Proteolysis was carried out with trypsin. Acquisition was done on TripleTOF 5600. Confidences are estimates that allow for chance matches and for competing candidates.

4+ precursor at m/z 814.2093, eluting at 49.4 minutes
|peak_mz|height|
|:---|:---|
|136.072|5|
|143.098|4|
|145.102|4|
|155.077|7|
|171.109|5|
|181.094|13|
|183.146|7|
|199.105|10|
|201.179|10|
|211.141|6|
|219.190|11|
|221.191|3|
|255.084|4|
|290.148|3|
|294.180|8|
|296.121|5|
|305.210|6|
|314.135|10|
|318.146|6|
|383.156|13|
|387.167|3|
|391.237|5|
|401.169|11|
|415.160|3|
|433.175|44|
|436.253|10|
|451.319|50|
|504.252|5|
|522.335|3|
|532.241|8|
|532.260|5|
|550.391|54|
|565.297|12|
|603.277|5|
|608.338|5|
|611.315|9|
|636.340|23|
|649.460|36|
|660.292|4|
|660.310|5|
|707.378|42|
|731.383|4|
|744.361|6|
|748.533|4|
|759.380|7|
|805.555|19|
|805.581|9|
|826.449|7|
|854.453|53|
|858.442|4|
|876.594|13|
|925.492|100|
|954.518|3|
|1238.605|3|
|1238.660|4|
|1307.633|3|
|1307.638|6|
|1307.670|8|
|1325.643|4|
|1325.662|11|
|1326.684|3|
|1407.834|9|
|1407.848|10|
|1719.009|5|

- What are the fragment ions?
  y(1) (451.319), y(2) (550.391), y(3) (649.460), y(4) (748.533), y(5) (805.555), y(6) (876.594), y(11) (1407.834), y(14) (1719.009), b(1) (436.253), b(2) (565.297), b(3) (636.340), b(4) (707.378), b(5) (854.453), b(6) (925.492), b(9) (1238.605), b(10) (1325.643), b(10)-H2O (1307.633), a(3) (608.338), a(5) (826.449), PTD internal (314.135), PGY internal (318.146), PTDS internal (401.169), PGYD internal (433.175), PLPTI internal (522.335)

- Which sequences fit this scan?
  (itraq8)-MEAAFAPTDSPLPTIPGYDVAGVVVK(itraq8)
Probability: 0.99
Alternative assignments: none

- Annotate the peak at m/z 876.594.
  Ion y(6) is the peak at m/z 876.594: the last 6 residues (AGVVVK), charge 1+.

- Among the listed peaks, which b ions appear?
  b1, b2, b3, b4, b5, b6, b9 and b10.

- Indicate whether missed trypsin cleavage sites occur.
  No missed sites.